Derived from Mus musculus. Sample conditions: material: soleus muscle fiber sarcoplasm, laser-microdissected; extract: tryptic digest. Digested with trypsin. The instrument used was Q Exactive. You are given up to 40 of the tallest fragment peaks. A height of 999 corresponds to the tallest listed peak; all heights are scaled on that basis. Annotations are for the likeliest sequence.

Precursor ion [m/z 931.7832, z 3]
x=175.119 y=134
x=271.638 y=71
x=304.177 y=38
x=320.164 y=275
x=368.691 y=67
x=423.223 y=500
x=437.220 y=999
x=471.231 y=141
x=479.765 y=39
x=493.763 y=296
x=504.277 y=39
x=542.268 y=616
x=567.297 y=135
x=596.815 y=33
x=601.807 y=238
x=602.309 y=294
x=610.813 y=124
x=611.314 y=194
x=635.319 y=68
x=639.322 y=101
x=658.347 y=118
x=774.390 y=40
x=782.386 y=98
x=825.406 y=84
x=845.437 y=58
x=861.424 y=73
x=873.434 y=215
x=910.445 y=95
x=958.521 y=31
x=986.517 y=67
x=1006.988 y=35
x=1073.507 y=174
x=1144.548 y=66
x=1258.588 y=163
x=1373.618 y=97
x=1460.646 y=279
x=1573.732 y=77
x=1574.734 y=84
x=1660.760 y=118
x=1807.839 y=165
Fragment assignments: 175.119 y1 +R; 504.277 y4 +LTD; 635.319 y5 +M; 782.386 y6 +F; 910.445 y7 +Q; 1073.507 y8 +Y; 1144.548 y9 +A; 1258.588 y10 +N; 1373.618 y11 +D; 1460.646 y12 +S; 1573.732 y13 +I; 1660.760 y14 +S; 1807.839 y15 +F; 471.231 b3 +[+57.0215]-RQE; 542.268 b4 +A; 271.638 b4++; 639.322 b5 +P; 320.164 b5++; 368.691 b6++ +P; 873.434 b7 +H; 437.220 b7++; 986.517 b8 +I; 493.763 b8++; 567.297 b9++ +F; 610.813 b10++ +S; 825.406 b14++; 601.807 b10-H2O++; 658.347 b11-H2O++; 845.437 a7; 958.521 a8; 602.309 b10-H2O++ iso1; 1574.734 y13 iso1
Candidates, best first: {"[+57.0215]-RQEAPPHIFSISDNAYQFMLTDR": "leaning"}